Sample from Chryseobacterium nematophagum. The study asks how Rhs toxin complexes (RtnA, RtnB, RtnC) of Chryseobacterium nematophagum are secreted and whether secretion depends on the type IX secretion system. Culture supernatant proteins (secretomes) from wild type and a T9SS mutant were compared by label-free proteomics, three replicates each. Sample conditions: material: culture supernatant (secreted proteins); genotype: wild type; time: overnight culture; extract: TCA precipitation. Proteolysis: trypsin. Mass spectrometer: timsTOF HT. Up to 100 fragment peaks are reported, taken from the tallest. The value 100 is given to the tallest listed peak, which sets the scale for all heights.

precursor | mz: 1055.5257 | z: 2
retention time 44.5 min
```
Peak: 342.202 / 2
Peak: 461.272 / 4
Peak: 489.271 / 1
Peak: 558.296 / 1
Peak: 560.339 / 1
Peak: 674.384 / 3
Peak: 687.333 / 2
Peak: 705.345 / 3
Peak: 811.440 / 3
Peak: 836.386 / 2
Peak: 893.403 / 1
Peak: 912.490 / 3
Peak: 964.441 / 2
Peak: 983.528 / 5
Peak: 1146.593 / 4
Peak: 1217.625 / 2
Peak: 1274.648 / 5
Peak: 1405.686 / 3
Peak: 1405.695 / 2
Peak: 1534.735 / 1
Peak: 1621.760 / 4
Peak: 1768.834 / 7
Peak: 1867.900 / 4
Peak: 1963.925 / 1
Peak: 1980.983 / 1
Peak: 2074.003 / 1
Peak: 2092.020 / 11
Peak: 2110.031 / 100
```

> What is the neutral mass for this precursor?
2109.037 Da, i.e. (m/z − 1.00728) × 2.

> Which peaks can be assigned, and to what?
y(4) = 461.272 | y(5) +V = 560.339 | y(6) +N = 674.384 | y(7) +H = 811.440 | y(8) +T = 912.490 | y(9) +A = 983.528 | y(10) +Y = 1146.593 | y(11) +A = 1217.625 | y(12) +G = 1274.648 | y(13) +M = 1405.686 | y(14) +E = 1534.735 | y(15) +S = 1621.760 | y(16) +F = 1768.834 | y(17) +V = 1867.900 | y(18) +L = 1980.983 | b(3) +Q(+0.98)LV = 342.202 | b(4) +F = 489.271 | b(6) +SE = 705.345 | b(7) +M = 836.386 | b(8) +G = 893.403 | b(9) +A = 964.441 | b(18) = 1963.925 | b(5)-H2O = 558.296 | b(6)-H2O = 687.333 | p = 2110.031

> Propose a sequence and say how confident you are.
Q(+0.98)LVFSEMGAYATHNVSNIK
Probability: 99%
Lower-ranked matches: none

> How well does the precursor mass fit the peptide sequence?
The m/z should be 1055.5173 in theory, so the error is +7.9 ppm.